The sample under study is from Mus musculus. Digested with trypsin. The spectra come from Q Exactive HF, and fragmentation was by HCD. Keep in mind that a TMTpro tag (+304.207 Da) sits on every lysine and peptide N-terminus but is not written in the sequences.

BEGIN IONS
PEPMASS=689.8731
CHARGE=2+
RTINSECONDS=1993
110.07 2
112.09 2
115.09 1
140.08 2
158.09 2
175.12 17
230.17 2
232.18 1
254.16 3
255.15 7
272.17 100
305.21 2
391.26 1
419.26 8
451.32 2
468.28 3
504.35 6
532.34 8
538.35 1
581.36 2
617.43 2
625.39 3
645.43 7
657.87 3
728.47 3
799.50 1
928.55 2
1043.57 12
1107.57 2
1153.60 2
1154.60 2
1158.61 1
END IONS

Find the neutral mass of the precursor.
1377.732 Da, the result of (m/z minus 1.00728) times 2.

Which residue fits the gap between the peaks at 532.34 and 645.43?
They sit 113.09 apart, and that matches leucine or isoleucine (L/I) (residue mass 113.08).

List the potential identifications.
NILM(ox)AEDPR
Certainty: confident

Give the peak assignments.
272.17 y2; 175.12 y1; 1043.57 b7-CH4SO; 419.26 b1; 532.34 b2; 645.43 b3; 255.15 y2-NH3; 504.35 a2; 254.16 y2-H2O; 728.47 b4-CH4SO; 657.87 prec-CH4SO²⁺; 1107.57 b7; 158.09 y1-NH3; 305.21 cleaved tag; 928.55 b6-CH4SO; 617.43 a3; 112.09 immonium R-NH3; 799.50 b5-CH4SO; 391.26 a1